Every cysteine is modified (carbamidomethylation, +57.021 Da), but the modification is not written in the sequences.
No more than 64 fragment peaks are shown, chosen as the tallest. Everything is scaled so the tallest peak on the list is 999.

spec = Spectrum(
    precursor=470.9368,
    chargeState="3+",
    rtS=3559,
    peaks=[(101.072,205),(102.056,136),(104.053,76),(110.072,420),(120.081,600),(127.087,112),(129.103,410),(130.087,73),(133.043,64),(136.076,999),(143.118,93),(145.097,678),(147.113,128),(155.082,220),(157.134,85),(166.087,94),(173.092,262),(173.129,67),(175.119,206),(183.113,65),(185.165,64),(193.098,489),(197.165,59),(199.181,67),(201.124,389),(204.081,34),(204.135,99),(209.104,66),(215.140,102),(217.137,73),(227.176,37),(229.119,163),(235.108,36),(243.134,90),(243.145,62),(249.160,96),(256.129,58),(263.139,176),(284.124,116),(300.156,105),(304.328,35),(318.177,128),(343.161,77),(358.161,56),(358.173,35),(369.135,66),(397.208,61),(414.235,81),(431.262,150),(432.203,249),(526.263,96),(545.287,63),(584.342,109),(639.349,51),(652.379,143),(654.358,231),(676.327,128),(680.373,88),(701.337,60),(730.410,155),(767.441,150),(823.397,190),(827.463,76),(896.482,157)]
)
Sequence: KNDLLPGEIINGK 90%
Modifications: none; Formula: C62H107N17O20; Mass error: +0.5 ppm; Observed mass: 1409.789 Da; Stretches of unproven order: K1-N2, G7-I9
Fragment matches: {"147.113": "y1", "204.135": "y2", "318.177": "y3", "431.262": "y4", "730.410": "y7", "827.463": "y8", "414.235": "y8 2+", "243.145": "b2", "358.173": "b3", "584.342": "b5", "129.103": "y1-H2O", "130.087": "y1-NH3", "102.056": "imm(E)"}

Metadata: Digested with trypsin. Instrument = Q Exactive.